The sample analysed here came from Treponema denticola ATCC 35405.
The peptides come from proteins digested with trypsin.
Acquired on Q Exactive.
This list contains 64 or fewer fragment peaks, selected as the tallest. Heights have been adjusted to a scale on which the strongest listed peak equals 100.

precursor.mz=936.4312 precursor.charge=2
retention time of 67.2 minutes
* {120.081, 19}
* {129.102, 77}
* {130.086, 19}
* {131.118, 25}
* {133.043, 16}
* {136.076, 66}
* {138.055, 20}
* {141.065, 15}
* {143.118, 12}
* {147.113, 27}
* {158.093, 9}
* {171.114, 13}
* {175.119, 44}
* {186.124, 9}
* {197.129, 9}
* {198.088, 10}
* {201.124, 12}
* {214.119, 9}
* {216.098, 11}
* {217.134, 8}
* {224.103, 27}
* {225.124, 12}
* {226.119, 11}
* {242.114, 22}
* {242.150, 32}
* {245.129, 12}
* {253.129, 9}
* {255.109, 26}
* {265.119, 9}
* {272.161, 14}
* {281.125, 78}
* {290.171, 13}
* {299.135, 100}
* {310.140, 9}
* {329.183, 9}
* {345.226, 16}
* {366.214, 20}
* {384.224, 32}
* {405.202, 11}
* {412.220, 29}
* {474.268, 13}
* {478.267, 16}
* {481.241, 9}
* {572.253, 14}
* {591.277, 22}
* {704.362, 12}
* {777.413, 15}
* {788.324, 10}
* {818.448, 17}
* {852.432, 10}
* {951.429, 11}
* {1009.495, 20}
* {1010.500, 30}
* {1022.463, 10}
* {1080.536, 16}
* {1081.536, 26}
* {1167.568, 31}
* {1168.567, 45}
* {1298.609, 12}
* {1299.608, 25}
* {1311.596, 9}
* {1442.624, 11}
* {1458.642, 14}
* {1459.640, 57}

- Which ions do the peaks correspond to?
  147.113 is y1+ | 290.171 is y2+ | 405.202 is y3+ | 591.277 is y4+ | 704.362 is y5+ | 951.429 is y7+ | 1022.463 is y8+ | 1311.596 is y11+ | 1442.624 is y12+ | 242.150 is b2+ | 329.183 is b3+ | 129.102 is y1-H2O+ | 130.086 is y1-NH3+ | 272.161 is y2-H2O+ | 225.124 is b2-NH3+ | 412.220 is b4-H2O+ | 133.043 is imm(C(cam))

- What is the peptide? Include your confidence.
  LQSTMTSTASC(cam)IWDE(me)K
How sure: 90%